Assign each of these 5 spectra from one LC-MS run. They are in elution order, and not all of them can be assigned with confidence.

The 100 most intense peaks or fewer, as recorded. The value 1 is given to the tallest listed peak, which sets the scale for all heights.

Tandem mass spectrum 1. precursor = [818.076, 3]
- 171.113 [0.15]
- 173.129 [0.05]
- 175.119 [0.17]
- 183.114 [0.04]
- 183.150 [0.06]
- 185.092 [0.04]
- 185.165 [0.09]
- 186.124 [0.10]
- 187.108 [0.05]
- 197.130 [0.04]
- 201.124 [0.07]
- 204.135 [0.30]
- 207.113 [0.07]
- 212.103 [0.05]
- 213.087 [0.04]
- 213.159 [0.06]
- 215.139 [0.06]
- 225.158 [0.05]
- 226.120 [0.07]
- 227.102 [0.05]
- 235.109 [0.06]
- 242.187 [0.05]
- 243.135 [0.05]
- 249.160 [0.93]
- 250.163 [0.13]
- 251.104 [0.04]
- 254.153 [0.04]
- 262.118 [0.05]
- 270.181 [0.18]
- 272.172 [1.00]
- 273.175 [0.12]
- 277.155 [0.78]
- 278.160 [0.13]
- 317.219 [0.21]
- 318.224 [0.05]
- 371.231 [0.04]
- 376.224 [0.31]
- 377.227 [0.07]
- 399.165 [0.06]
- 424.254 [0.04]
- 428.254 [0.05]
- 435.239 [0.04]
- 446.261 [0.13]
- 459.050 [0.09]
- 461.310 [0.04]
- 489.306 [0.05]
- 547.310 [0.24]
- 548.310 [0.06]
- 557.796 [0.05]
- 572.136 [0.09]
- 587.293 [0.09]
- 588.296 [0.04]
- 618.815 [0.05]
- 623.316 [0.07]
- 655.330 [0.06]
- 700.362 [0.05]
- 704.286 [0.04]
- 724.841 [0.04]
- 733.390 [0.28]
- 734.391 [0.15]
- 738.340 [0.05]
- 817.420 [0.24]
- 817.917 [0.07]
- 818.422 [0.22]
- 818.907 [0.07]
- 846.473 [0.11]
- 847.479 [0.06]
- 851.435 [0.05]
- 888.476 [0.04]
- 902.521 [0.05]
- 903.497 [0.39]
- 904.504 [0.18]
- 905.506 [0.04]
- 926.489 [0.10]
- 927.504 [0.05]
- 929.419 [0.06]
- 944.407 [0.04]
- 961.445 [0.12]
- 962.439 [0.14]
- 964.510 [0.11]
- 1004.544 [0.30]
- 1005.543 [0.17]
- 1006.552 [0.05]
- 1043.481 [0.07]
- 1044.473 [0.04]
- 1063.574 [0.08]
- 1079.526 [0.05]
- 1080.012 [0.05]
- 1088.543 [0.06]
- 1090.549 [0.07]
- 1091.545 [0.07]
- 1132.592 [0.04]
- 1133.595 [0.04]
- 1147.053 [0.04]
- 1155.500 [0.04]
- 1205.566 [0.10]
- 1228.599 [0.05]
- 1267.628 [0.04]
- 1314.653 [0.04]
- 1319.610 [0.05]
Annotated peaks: y2+ +GK at 204.135 | y3+ +L at 317.219 | y4+ +E at 446.261 | y5+ +T at 547.310 | y6+ +W at 733.390 | y8+ +GL at 903.497 | y9+ +T at 1004.544 | y10+ +Q at 1132.592 | b2+ +YL at 277.155 | b3+ +V at 376.224 | b4+ +I at 489.306 | b7+ +KDN at 846.473 | b9+ +ED at 1090.549 | b10+ +D at 1205.566 | b11+ +N at 1319.610 | y2-H2O+ at 186.124 | y2-NH3+ at 187.108 | y4-H2O+ at 428.254 | y10-H2O++ at 557.796 | y19-NH3++ at 1079.526 | a2+ at 249.160 | a4+ at 461.310 | internal GL at 171.113 | internal LV-CO at 185.165 | internal LV at 213.159 | internal EL-CO at 215.139 | internal IK at 242.187 | internal EL at 243.135 | a2+ 13C at 250.163 | b2+ 13C at 278.160 | y3+ 13C at 318.224 | b3+ 13C at 377.227 | y5+ 13C at 548.310 | y6+ 13C at 734.391 | b7+ 13C at 847.479 | y8+ 13C at 904.504 | y8+ 13C2 at 905.506 | y9+ 13C at 1005.543 | y9+ 13C2 at 1006.552 | b9+ 13C at 1091.545 | y10+ 13C at 1133.595
Putative peptide: YLVIKDNEDDNQTGLWTELGK as its M+1 isotope
P(correct): 99%
Formula: C108H167N27O38; Protein: Glomulin (Glmn, Q8BZM1); Location: 478-498; Neutral mass: 2451.206 Da (M+1 peak)

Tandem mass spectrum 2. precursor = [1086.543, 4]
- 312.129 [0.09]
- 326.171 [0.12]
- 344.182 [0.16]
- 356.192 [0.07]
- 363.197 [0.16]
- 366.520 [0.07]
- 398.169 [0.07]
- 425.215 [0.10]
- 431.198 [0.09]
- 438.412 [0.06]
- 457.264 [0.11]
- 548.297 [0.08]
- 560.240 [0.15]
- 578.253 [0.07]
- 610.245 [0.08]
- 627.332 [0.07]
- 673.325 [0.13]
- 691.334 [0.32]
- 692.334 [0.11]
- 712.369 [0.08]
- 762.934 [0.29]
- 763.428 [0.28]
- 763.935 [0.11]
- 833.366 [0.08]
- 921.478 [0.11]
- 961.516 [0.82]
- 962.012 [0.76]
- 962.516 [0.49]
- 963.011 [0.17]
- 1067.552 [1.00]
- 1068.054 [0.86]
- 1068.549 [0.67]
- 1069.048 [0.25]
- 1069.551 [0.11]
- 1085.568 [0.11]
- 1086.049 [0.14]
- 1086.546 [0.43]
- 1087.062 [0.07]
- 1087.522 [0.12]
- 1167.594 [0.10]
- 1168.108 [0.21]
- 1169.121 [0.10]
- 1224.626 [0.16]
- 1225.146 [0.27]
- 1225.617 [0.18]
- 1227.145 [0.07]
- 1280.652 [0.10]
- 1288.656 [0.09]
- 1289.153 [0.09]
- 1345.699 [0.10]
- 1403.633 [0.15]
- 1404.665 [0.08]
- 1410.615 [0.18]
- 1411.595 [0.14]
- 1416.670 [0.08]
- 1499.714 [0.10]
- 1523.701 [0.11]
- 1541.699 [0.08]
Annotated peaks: y3+ +TSR at 363.197 | y14++ at 762.934 | y18++ at 961.516 | y20++ +PD at 1067.552 | y22++ +SI at 1167.594 | y23++ +N at 1224.626 | y24++ +Q at 1288.656 | b3+ +ITE at 344.182 | b4+ +L at 457.264 | b6+ +SM(ox) at 691.334 | b12+ at 1410.615 | b13+ +L at 1523.701 | b3-H2O+ at 326.171 | b6-CH4SO+ at 627.332 | b6-H2O+ at 673.325 | internal LQN at 356.192 | internal DPQG at 398.169 | internal PDPQGD at 610.245 | b6+ 13C at 692.334 | y18++ 13C at 962.012 | y18++ 13C2 at 962.516 | y18++ 13C3 at 963.011 | y20++ 13C at 1068.054 | y20++ 13C2 at 1068.549 | y20++ 13C3 at 1069.048 | y24++ 13C at 1289.153
Putative peptide: ITELSM(ox)PSDQYELQLQNSIPDPQGDPARPVAILTQDTSR as its M+3 isotope
P(correct): 75%
Competing matches: ITELSM(ox)PSDQYELQ(deam)LQNSIPDPQGDPARPVAILTQDTSR as its M+2 isotope, probability 5%
Either deamidation, or the instrument picked a heavier isotope.
Neutral mass: 4342.143 Da (M+3 peak)

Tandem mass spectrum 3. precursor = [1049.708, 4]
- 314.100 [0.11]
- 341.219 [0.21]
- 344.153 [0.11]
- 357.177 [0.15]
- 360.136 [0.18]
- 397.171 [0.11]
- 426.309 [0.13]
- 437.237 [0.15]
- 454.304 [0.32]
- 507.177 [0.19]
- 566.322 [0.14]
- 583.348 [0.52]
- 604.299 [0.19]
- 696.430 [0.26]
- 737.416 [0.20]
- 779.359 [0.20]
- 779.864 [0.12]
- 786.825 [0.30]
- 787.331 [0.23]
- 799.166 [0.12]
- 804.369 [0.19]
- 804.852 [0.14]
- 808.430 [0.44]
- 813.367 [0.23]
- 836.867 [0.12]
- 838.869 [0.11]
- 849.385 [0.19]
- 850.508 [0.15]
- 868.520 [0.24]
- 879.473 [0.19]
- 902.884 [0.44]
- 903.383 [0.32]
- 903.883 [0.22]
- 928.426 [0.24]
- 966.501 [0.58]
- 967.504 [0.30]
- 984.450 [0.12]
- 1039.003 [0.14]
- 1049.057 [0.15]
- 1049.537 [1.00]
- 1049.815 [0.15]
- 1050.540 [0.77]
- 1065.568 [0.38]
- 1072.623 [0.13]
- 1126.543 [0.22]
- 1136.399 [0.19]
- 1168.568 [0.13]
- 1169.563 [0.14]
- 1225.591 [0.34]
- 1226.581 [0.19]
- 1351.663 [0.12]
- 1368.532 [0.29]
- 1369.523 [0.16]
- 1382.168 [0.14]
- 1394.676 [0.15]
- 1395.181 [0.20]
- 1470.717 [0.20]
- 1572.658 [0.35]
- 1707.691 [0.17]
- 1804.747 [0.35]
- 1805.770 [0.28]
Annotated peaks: y12+ at 1368.532 | y15+ +PLE at 1707.691 | y16+ +P at 1804.747 | y16++ at 902.884 | b4+ at 341.219 | b5+ +I at 454.304 | b9+ at 928.426 | b11+ +PT at 1126.543 | b12+ +V at 1225.591 | a5+ at 426.309 | internal PPLE at 437.237 | internal TEEM(ox) at 507.177 | y16++ 13C at 903.383 | y16++ 13C2 at 903.883
Putative peptide: LGLGIDEDDPTVDDTSAAVTEEM(ox)PPLEGDDDTSRMEEVD as its M+1 isotope
P(correct): 60%
Neutral mass: 4194.803 Da (M+1 peak)

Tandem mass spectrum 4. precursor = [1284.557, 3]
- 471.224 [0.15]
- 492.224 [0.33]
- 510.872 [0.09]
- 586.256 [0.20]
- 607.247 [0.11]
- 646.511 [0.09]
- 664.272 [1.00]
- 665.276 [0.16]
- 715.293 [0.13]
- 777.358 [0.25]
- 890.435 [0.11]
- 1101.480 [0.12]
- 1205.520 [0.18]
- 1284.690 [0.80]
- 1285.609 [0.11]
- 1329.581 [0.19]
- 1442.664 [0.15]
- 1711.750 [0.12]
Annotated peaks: y4+ at 492.224 | y5+ +D at 607.247 | y6+ +G at 664.272 | y7+ +I at 777.358 | y8+ +L at 890.435 | b12+ at 1329.581 | b13+ +L at 1442.664 | b16-H2O+ at 1711.750 | internal PPFE at 471.224 | internal PPFEDE at 715.293 | y6+ 13C at 665.276
Putative peptide: DLPPFEDESEGLLGTEGPMEEEEDGEELIGDGMER as its M+1 isotope
P(correct): 60%
Neutral mass: 3850.649 Da (M+1 peak)

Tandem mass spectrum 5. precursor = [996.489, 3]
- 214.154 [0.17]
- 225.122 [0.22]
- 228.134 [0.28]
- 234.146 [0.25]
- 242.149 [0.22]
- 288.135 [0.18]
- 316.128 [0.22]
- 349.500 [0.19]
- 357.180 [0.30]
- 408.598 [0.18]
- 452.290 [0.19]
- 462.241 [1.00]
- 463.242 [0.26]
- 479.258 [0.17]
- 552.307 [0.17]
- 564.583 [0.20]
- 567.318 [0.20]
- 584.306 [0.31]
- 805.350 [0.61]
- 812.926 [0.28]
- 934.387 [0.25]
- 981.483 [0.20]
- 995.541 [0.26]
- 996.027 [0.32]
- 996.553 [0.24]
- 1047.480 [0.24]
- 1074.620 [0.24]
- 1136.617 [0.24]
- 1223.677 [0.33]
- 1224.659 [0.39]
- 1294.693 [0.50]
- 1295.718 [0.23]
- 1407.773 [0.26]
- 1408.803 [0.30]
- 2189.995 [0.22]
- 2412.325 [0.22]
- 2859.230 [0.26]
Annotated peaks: y2+ +SK at 234.146 | y4+ +PM at 462.241 | y8+ at 805.350 | y9+ +E at 934.387 | y10+ +L at 1047.480 | b5+ at 567.318 | b9-H2O+ at 981.483 | internal ENL at 357.180 | y4+ 13C at 463.242
Putative peptide: IPENLTETTPIAELTWELEGGNDPMSK as its M+2 isotope
P(correct): 60%
Neutral mass: 2986.445 Da (M+2 peak)

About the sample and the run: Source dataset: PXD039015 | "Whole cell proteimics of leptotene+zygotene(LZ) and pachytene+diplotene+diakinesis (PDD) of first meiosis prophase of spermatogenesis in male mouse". The sample was taken from Mus musculus. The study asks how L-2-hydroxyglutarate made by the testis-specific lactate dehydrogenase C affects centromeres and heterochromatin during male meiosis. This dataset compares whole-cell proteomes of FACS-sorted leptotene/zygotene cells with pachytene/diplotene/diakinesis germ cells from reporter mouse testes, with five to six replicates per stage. Digestion: trypsin. Fragmentation was carried out by HCD, with Q Exactive Plus as the instrument.